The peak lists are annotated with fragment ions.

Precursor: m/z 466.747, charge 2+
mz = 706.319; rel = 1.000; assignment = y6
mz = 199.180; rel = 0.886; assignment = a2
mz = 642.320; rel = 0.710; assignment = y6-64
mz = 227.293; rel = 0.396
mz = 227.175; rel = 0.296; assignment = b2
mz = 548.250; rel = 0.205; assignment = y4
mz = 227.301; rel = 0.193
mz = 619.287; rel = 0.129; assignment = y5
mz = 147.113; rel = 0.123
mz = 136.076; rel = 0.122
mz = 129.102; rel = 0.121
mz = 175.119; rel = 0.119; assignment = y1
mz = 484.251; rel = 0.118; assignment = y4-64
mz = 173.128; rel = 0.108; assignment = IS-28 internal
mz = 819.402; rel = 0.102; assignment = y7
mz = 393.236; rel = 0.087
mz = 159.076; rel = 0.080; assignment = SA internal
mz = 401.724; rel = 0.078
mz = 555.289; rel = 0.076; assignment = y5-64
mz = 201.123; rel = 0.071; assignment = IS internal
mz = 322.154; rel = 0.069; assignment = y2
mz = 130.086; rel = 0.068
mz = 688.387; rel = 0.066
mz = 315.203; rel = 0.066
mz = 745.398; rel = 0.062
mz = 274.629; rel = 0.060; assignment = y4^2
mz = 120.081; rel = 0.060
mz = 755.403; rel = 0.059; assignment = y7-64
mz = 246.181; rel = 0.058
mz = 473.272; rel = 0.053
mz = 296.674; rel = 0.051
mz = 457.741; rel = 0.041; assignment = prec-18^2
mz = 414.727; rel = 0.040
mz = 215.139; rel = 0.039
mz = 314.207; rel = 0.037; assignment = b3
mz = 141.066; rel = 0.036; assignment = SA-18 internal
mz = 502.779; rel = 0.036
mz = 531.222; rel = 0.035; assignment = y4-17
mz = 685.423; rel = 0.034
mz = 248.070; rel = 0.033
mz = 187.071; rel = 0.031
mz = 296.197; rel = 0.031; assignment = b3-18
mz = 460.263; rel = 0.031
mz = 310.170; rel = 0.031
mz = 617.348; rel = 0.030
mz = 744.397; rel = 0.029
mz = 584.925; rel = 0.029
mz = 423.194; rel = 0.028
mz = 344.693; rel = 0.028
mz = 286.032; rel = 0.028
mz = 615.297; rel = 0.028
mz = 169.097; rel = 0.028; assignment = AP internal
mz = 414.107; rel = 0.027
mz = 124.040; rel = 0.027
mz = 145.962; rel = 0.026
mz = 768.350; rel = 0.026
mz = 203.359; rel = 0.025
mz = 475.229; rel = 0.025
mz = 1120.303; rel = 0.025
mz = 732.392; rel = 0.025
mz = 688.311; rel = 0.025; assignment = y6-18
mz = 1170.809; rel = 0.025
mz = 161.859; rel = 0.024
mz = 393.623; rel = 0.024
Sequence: IISAPEM(ox)R
Posterior probability: 99%
Could also be: none found
PTMs: oxidation on M7 | Chemical formula: C39H69N11O13S | Monoisotopic mass: 931.4797 Da | Matched intensity: 65% | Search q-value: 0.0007 | From protein: Insulin-like growth factor-binding protein 5 (IGFBP5, P24593) | Species: Homo sapiens

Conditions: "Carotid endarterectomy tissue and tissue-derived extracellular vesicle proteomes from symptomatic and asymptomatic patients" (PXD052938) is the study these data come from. The analysed material came from Homo sapiens. Proteins were digested with trypsin. Fragment spectra were generated by HCD and measured on Orbitrap Exploris 480.